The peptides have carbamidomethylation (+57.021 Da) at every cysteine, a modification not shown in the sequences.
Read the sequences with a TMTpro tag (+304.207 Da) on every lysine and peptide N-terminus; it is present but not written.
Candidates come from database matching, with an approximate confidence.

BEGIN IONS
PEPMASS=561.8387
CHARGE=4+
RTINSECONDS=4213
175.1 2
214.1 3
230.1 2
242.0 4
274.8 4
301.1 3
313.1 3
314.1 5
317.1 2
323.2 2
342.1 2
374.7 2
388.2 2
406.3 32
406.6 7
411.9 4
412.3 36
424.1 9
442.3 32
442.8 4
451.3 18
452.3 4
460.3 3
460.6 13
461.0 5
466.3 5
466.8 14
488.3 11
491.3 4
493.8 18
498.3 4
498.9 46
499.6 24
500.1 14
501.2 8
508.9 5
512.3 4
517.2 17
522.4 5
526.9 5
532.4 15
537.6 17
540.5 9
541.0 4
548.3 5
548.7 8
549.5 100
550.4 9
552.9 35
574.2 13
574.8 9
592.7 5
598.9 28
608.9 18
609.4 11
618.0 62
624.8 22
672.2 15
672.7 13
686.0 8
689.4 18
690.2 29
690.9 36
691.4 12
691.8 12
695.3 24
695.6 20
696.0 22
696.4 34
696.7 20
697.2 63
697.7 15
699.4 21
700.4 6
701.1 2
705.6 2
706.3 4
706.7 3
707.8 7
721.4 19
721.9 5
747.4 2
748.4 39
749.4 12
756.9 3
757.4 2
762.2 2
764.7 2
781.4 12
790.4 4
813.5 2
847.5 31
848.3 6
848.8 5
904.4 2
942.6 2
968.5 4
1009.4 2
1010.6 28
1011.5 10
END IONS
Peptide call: WGAEVYHTLKK
Confidence: 99%
Source protein: Enolase (eno, A0A291Q9C5)
Organism: Streptomyces formicae
Observed mass: 2243.326 Da
Matched peaks:
- y5+++, 412.3
- b5++, 424.1
- y2++, 442.3
- y1, 451.3
- y1 M+1, 452.3
- y6+++, 466.8
- b1, 491.3
- y3++, 498.9
- b2, 548.3
- y4++, 549.5
- b7++, 574.2
- b10+++, 598.9
- y5++, 618.0
- b8++, 624.8
- y6++, 699.4
- b4, 748.4
- b4 M+1, 749.4
- b5, 847.5
- b5 M+1, 848.3
- b6, 1010.6
- b6 M+1, 1011.5

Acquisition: Taxonomy: Streptomyces formicae. Sample conditions: material: whole-cell biomass; medium: SFM agar; time: 5 days growth. For digestion, trypsin was used. Recorded with CID fragmentation (instrument: Orbitrap Eclipse). Expect fragment mass errors of up to 0.5 m/z.